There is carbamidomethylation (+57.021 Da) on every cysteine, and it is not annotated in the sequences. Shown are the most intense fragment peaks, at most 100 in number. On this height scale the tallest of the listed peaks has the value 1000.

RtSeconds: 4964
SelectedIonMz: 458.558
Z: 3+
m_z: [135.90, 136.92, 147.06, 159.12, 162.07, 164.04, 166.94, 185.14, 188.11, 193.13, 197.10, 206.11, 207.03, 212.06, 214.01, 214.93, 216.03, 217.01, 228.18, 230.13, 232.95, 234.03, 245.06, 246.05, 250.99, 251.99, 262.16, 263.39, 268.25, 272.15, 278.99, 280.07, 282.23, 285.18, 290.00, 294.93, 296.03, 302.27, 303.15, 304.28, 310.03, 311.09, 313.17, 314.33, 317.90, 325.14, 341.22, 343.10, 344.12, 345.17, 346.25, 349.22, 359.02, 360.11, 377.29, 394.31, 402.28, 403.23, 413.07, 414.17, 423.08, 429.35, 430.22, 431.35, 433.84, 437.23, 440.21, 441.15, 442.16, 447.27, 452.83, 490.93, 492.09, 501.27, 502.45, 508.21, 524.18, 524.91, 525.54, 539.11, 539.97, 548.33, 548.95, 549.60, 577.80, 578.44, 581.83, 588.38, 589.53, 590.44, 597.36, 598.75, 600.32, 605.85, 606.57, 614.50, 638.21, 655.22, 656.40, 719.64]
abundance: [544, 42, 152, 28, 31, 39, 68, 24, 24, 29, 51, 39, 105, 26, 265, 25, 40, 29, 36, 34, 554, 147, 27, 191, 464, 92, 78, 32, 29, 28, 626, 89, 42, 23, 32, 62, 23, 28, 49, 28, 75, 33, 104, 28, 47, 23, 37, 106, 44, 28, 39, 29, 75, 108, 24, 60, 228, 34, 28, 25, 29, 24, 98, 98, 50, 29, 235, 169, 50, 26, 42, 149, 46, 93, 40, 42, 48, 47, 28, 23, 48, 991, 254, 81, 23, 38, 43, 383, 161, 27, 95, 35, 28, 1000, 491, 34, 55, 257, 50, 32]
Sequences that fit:
1. YDDNFMSVVRK	high, 99%
Formula: C60H92N16O19S
Protein match: D-galactose/methyl-galactoside binding periplasmic protein MglB (mglB, P0AEE5)
Position in protein: 35-45
Protein's organism: Escherichia coli
Measured neutral mass: 1372.652 Da
Assignments: 147.06 [y1+], 303.15 [y2+], 402.28 [y3+], 501.27 [y4+], 588.38 [y5+], 490.93 [y8++], 548.33 [y9++], 605.85 [y10++], 278.99 [b2+], 508.21 [b4+], 655.22 [b5+], 250.99 [a2+], 360.11 [y6++ or y9-H2O+++], 403.23 [y3+ iso1], 502.45 [y4+ iso1], 589.53 [y5+ iso1], 656.40 [b5+ iso1]

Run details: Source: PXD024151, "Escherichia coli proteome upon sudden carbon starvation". The sample analysed here came from Escherichia coli. Recorded for this sample: material: cells. Protein cleavage by trypsin. The measurements used LTQ Orbitrap Elite as the mass spectrometer and CID for fragmentation. Expect fragment mass errors of up to 0.5 m/z.